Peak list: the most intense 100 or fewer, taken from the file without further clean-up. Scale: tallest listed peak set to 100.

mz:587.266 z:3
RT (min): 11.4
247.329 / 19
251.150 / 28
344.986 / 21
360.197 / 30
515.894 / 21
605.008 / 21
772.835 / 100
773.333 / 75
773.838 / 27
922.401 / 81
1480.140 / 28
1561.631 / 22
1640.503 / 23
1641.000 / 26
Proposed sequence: SKPC[Carbamidomethyl]DLHC[Carbamidomethyl]STVDGQR (0.60)
Precursor neutral mass: 1758.776 Da
Annotated peaks: y3 (360.197), y8 (922.401), y13^2 (772.835), int(LH) (251.150), y13^2 isotope (773.333), y13^2 2nd isotope (773.838)

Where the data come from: This sample is of Mus musculus origin. Sample details: strain: HEK293T (expression host); material: purified recombinant ADAMTSL2-Myc-6xHis protein. The digest was prepared with trypsin. Tandem mass spectra were obtained on Q Exactive by means of HCD fragmentation.